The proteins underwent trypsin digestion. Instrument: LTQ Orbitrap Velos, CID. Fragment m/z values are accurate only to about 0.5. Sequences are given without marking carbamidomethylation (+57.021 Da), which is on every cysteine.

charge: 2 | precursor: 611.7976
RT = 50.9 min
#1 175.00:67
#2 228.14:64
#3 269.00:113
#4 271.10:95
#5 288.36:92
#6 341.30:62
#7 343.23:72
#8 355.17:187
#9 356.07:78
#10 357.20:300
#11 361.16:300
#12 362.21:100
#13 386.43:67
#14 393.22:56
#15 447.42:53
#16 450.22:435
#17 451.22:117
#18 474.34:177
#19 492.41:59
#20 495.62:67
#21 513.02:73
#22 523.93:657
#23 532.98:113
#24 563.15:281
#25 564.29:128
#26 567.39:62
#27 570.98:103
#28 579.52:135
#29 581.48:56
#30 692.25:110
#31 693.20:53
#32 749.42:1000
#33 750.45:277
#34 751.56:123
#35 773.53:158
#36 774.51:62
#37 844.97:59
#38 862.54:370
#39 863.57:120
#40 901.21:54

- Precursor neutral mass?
  A neutral mass of 1221.581 Da follows from (m/z − 1.00728) × 2.

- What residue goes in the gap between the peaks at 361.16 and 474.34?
  Peak-to-peak difference 113.18; matches leucine or isoleucine (L/I), residue mass 113.08.

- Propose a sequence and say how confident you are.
  TGW[+15.9949]IGELGAM[+15.9949]R
Estimated confidence: 0.90
Other contenders: none

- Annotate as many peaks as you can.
  175.00 is y1 +R, 393.22 is y3 +AM[+15.9949], 450.22 is y4 +G, 563.15 is y5 +L, 692.25 is y6 +E, 749.42 is y7 +G, 862.54 is y8 +I, 532.98 is y9++ +W[+15.9949], 361.16 is b3 +TGW[+15.9949], 474.34 is b4 +I, 773.53 is b7 +GEL, 523.93 is y9-H2O++, 343.23 is b3-H2O, 362.21 is b3 isotope, 451.22 is y4 isotope, 564.29 is y5 isotope, 693.20 is y6 isotope, 750.45 is y7 isotope, 774.51 is b7 isotope, 863.57 is y8 isotope

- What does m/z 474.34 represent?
  m/z 474.34: b4, the first 4 residues (TGWI), charge 1+.

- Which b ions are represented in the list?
  b3, b4 and b7.

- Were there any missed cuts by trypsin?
  No.

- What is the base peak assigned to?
  The signal at m/z 749.42 corresponds to y7, namely the last 7 residues (GELGAMR), charge 1+.